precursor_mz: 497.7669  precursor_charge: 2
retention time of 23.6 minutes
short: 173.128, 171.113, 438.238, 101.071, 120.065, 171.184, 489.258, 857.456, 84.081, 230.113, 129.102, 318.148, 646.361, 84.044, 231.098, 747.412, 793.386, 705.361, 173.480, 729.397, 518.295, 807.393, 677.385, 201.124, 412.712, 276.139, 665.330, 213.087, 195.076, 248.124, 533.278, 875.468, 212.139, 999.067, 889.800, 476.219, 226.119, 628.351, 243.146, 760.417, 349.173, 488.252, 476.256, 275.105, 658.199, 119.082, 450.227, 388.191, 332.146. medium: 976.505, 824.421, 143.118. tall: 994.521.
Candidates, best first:
#1 AVM(+15.99)KSLTQT: 0.99
Modified residues: oxidation on M3 | Elemental formula: C41H75N11O15S | Precursor mass error: +2.8 ppm | Matched intensity: 73% | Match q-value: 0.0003 | Observed mass: 993.519 Da | Residues the ladder does not order: A1-V2, K4-S5
Fragment ions: {"Q-NH3 immonium": 84.044, "K-NH3 immonium": 84.081, "Q immonium": 101.071, "y1": 120.065, "a2": 143.118, "b2": 171.113, "y2-H2O": 230.113, "y2-NH3": 231.098, "y2": 248.124, "b3": 318.148, "y3-NH3": 332.146, "y3": 349.173, "y7^2": 412.712, "b8^2": 438.238, "int. M(+15.99)KSL": 476.256, "parent-NH3^2": 489.258, "b5": 533.278, "b6-H2O": 628.351, "b6": 646.361, "y6": 677.385, "b7-H2O": 729.397, "b7": 747.412, "y7-CH4SO": 760.417, "y7-NH3": 807.393, "y7": 824.421, "b8-H2O": 857.456, "b8": 875.468, "parent": 994.521}

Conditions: Species of origin: Homo sapiens. Note that the peptides were measured with no protease digestion. Data acquired on Orbitrap Fusion.